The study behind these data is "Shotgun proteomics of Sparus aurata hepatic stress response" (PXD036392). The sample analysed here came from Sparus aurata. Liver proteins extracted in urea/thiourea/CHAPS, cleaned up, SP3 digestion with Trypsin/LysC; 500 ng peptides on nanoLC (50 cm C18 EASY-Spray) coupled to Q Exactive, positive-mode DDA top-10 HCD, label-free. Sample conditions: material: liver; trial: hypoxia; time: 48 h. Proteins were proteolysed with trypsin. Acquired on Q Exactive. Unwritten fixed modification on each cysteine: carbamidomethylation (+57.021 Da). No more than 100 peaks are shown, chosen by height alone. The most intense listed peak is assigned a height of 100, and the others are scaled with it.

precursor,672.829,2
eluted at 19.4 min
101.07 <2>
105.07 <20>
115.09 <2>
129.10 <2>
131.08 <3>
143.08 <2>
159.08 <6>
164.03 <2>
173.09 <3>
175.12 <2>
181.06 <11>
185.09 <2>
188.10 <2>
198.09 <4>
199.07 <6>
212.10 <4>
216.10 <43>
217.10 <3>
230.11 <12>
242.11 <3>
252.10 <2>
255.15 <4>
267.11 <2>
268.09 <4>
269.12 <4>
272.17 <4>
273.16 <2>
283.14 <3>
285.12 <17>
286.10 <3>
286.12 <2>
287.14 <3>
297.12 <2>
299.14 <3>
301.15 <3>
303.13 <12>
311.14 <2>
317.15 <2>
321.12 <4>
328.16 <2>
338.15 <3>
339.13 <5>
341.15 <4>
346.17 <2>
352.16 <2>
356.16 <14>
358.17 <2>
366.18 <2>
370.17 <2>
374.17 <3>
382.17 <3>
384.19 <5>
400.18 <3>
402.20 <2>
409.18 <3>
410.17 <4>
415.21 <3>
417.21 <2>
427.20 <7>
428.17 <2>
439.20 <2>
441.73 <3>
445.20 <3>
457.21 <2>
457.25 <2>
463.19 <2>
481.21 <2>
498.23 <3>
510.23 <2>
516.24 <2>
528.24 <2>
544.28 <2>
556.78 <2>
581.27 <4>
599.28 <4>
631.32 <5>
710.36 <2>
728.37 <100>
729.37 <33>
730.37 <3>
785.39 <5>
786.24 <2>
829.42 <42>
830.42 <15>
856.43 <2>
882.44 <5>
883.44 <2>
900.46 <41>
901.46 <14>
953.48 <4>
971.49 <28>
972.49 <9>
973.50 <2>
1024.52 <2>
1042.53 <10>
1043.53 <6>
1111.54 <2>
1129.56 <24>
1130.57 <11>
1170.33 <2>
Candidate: SQSAAATPSSGGAPR
Est. probability: 99%
Not ruled out: none in contention
Modifications: none; Elemental formula: C53H89N19O22; Bonds covered: 11 of 14; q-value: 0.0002; Source protein: ADRM1 26S proteasome ubiquitin receptor (ADRM1, A0A671Z1G5); Protein's organism: Sparus aurata; Precursor neutral mass: 1343.643 Da
Matched peaks: [(101.07, "immonium Q"), (115.09, "int(AA-28)"), (131.08, "int(SA-28)"), (143.08, "int(AA)"), (159.08, "int(SA)"), (173.09, "int(AT)"), (175.12, "y1"), (185.09, "int(PS)"), (188.10, "a2"), (198.09, "b2-18"), (199.07, "b2-17"), (212.10, "int(SAA-18)"), (216.10, "b2"), (217.10, "b2 isotope"), (230.11, "int(SAA)"), (255.15, "y2-17"), (269.12, "int(QSA-18)"), (272.17, "y2"), (283.14, "int(GGAP)"), (285.12, "b3-18"), (286.10, "b3-17"), (286.12, "b3-18 isotope"), (287.14, "int(QSA)"), (301.15, "int(SAAA)"), (303.13, "b3"), (346.17, "a4"), (356.16, "b4-18"), (358.17, "int(QSAA)"), (374.17, "b4"), (415.21, "y9^2+"), (417.21, "a5"), (427.20, "b5-18"), (428.17, "b5-17"), (441.73, "y10-18^2+"), (445.20, "b5"), (457.21, "int(PSSGGA)"), (457.25, "y5"), (498.23, "b6-18"), (516.24, "b6"), (544.28, "y6"), (599.28, "b7-18"), (631.32, "y7"), (710.36, "y8-18"), (728.37, "y8"), (729.37, "y8 isotope"), (730.37, "y8 2nd isotope"), (829.42, "y9"), (830.42, "y9 isotope"), (882.44, "y10-18"), (883.44, "y10-18 isotope"), (900.46, "y10"), (901.46, "y10 isotope"), (953.48, "y11-18"), (971.49, "y11"), (972.49, "y11 isotope"), (973.50, "y11 2nd isotope"), (1024.52, "y12-18"), (1042.53, "y12"), (1043.53, "y12 isotope"), (1111.54, "y13-18"), (1129.56, "y13"), (1130.57, "y13 isotope")]